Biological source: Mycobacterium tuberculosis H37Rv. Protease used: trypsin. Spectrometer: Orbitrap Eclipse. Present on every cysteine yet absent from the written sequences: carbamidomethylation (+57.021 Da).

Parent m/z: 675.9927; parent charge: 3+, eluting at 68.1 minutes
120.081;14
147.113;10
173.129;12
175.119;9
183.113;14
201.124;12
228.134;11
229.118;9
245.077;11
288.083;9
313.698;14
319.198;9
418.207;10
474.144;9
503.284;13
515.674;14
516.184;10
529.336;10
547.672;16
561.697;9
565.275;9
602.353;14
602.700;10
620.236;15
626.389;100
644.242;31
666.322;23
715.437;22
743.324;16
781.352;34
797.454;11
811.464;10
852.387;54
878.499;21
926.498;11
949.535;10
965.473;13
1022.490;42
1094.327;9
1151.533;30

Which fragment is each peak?
147.113 y1 +K | 319.198 y3 +TA | 529.336 y5 +PI | 626.389 y6 +P | 313.698 y6++ | 811.464 y8 +GQ | 926.498 y9 +D | 228.134 b2 +VQ | 644.242 b6 | 743.324 b7 +V | 201.124 y2-NH3 | 288.083 internal GDD

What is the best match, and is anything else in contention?
VQEGDDVLDEDGQPPITAK
Confidence: almost certain, 99%
Further peaks fit a co-eluting peptide: VTEGLADTFGADR [z=2] - 175.119 y1 | 418.207 y4 | 565.275 y5 | 666.322 y6 | 781.352 y7 | 852.387 y8 | 965.473 y9 | 1022.490 y10 | 1151.533 y11